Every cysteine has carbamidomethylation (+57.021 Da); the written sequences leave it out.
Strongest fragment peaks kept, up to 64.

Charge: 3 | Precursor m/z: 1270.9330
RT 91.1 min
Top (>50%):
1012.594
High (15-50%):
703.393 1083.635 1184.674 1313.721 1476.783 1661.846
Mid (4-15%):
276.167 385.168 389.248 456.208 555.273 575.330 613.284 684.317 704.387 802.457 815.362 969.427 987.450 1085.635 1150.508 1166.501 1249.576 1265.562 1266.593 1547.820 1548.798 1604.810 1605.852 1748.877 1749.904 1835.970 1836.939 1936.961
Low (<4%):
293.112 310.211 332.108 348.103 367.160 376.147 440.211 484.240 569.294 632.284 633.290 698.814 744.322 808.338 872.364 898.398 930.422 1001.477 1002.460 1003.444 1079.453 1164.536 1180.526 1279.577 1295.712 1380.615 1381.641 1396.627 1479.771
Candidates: {"APSAEVEMTAYVMM[+15.9949]SM[+15.9949]LTSSGGAYETAPIVQWLTR": "weak, 40%", "APSAEVEMTAYVM[+15.9949]MSM[+15.9949]LTSSGGAYETAPIVQWLTR": "very weak, 30%", "APSAEVEMTAYVM[+15.9949]M[+15.9949]SMLTSSGGAYETAPIVQWLTR": "very weak, 25%"}
Positional isomers that this scan does not fully resolve.
Measured neutral mass: 3809.777 Da
Marked peaks (first sequence):
- y2, 276.167
- y3, 389.248
- y4, 575.330
- y5, 703.393
- y6, 802.457
- y8, 1012.594
- y9, 1083.635
- y10, 1184.674
- y11, 1313.721
- y12, 1476.783
- y13, 1547.820
- y15, 1661.846
- y16, 1748.877
- y18, 1936.961
- b5, 456.208
- b6, 555.273
- b7, 684.317
- b8, 815.362
- b10, 987.450
- b11, 1150.508
- b12, 1249.576
- b13, 1380.615
- y11-H2O, 1295.712
- b9-H2O, 898.398
- b10-H2O, 969.427
- internal YE, 293.112
- internal PIV, 310.211
- internal PSAEV, 484.240
- internal PSAEVE, 613.284

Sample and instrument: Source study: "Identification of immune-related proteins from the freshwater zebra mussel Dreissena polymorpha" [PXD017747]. Species sampled: Dreissena polymorpha. The enzyme used for digestion was trypsin. The instrument was Q Exactive HF.